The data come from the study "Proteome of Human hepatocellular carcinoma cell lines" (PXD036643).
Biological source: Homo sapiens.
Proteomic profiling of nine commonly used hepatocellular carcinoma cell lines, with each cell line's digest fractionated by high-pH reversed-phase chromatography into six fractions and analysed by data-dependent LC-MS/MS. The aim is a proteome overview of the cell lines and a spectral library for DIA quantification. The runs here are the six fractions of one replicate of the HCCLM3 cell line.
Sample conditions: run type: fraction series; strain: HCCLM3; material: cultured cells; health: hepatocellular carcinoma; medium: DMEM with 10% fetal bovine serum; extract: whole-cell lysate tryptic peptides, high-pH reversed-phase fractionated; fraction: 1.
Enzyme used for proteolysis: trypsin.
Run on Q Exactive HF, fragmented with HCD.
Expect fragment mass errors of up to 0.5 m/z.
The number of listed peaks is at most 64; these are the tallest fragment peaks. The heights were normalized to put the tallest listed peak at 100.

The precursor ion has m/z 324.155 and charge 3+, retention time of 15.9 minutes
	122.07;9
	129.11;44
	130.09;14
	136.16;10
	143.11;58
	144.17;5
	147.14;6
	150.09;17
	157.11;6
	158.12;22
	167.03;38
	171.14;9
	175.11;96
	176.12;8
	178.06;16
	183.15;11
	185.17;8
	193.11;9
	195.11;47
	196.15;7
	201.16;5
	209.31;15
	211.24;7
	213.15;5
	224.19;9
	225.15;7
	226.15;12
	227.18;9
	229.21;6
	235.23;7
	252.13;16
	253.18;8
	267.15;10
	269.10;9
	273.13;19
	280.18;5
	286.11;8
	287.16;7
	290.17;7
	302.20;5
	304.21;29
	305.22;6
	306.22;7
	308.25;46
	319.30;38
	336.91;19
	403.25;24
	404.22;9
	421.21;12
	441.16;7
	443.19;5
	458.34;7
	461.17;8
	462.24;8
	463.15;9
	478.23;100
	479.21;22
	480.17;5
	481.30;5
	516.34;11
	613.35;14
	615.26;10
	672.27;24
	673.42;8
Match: GAGLGHGMDR
Est. probability: 99%
Modified residues: none
Theoretical neutral mass: 969.4450 Da
Species: Homo sapiens
Assignments:
mz,ion
129.11,b2
157.11,y1-H2O
158.12,a3 or y1-NH3
175.11,y1
211.24,y3²⁺
273.13,y2-NH3
290.17,y2
308.25,y5²⁺
336.91,y6²⁺
421.21,y3
461.17,y4-NH3
478.23,y4
479.21,y4 iso1
615.26,y5
672.27,y6
673.42,y6 iso1